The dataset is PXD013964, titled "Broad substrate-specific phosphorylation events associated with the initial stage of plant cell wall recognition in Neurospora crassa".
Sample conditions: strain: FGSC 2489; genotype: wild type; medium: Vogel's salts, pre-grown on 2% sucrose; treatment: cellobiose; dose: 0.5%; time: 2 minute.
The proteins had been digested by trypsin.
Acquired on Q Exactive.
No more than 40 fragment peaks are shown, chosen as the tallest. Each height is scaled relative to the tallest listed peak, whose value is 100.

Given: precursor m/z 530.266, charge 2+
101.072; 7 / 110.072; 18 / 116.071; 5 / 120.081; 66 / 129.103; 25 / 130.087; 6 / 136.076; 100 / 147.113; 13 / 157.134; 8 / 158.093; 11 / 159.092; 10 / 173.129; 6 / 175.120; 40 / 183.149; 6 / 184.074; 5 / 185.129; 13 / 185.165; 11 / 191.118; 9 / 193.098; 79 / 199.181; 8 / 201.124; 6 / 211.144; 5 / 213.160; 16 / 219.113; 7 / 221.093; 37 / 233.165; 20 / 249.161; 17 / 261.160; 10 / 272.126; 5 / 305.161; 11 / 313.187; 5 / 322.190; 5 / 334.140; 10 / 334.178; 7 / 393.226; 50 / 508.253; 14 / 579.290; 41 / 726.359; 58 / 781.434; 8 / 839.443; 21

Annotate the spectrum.
175.120 y1 +R, 322.190 y2 +F, 393.226 y3 +A, 508.253 y4 +D, 579.290 y5 +A, 726.359 y6 +F, 839.443 y7 +L, 221.093 b2 +GY, 334.178 b3 +L, 158.093 y1-NH3, 305.161 y2-NH3, 193.098 a2, 191.118 internal FA-CO, 219.113 internal FA, 233.165 internal LF-CO, 261.160 internal LF, 334.140 internal FAD, 120.081 imm. F, 136.076 imm. Y

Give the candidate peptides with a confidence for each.
GYLFADAFR
Probability correct: 99%